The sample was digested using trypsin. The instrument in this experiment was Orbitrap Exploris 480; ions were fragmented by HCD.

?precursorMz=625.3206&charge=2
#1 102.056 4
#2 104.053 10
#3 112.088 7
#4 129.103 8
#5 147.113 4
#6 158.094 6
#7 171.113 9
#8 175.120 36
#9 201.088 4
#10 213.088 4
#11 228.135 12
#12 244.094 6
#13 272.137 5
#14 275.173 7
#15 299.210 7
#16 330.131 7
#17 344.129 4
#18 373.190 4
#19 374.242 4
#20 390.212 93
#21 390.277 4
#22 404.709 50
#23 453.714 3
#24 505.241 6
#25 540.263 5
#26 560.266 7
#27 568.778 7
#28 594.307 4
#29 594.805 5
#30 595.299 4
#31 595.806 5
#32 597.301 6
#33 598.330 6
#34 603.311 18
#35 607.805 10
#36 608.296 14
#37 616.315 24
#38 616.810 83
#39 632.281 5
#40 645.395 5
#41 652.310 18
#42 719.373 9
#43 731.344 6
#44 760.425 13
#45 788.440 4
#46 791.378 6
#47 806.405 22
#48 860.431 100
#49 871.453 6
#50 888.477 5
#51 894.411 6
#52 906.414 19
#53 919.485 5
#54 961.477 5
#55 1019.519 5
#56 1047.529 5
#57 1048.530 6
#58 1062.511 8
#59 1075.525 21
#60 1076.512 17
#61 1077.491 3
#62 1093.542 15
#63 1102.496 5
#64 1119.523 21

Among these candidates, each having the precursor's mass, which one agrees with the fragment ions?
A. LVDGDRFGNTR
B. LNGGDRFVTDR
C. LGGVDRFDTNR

Choice C (LGGVDRFDTNR). Matches among the b and y ions: 6 for A, 4 for B and 13 for C.

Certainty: 0.99
Peak assignments:
175.120  y1
390.212  y3
505.241  y4
652.310  y5
404.709  y6++
540.263  y9++
568.778  y10++
171.113  b2
228.135  b3
598.330  b6
860.431  b8
961.477  b9
1075.525  b10
158.094  y1-NH3
272.137  y2-NH3
791.378  y6-NH3
906.414  y7-NH3
453.714  y7-NH3++
1062.511  y9-NH3
1119.523  y10-NH3
560.266  y10-NH3++
1047.529  a10
616.315  prec-H2O++
616.810  prec-NH3++
112.088  imm R-NH3
Probably mixed in: EAEISGETGISR, charge 2, m/z 624.81; its peaks: b2 201.088, b3 330.131, y7 719.373, y8 806.405, y9 919.485, y10 1048.530